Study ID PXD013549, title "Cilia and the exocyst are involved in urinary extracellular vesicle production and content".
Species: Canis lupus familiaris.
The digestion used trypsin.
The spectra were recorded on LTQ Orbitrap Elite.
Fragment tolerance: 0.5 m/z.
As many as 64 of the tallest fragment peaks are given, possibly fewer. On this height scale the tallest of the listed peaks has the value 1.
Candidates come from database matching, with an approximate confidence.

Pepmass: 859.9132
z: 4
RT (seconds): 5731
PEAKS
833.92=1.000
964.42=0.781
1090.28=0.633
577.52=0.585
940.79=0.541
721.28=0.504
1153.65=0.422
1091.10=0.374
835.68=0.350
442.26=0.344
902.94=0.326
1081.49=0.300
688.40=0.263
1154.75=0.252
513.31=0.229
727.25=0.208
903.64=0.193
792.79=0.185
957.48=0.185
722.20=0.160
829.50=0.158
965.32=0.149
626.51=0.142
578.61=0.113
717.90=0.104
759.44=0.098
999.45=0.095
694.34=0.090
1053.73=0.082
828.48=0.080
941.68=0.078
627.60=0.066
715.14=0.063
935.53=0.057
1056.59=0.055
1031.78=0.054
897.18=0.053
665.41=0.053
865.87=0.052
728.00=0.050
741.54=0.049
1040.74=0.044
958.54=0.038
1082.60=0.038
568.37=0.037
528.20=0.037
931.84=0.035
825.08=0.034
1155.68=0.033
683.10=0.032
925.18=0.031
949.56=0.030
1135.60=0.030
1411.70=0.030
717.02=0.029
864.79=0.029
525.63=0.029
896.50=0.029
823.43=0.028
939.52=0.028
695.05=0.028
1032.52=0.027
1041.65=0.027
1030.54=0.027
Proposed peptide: SGTHTLPVEQGDMQGH(cam)FSMSVPVESDIAPVAR (prob. 10%); else SGTHTLPVEQGDM(cam)QGHFSMSVPVESDIAPVAR (prob. 10%); else SGTHTLPVEQGD(cam)MQGHFSMSVPVESDIAPVAR (prob. 5%); else SGTHTLPVEQGDMQGHFSM(cam)SVPVESDIAPVAR (prob. 5%); else another sequence or form (prob. 70%)
Peak identities (best match): 442.26 (y(4)) | 513.31 (y(5)) | 626.51 (y(6)) | 828.48 (y(8)) | 957.48 (y(9)) | 1056.59 (y(10)) | 1153.65 (y(11)) | 577.52 (y(11)(2+)) | 694.34 (b(7)) | 940.79 (b(17)(2+)) | 999.45 (b(28)(3+)) | 939.52 (y(9)-H2O) | 1135.60 (y(11)-H2O) | 1411.70 (y(26)-H2O(2+)) | 1032.52 (b(10)-H2O) | 627.60 (y(6) M+1) | 958.54 (y(9) M+1) | 1154.75 (y(11) M+1)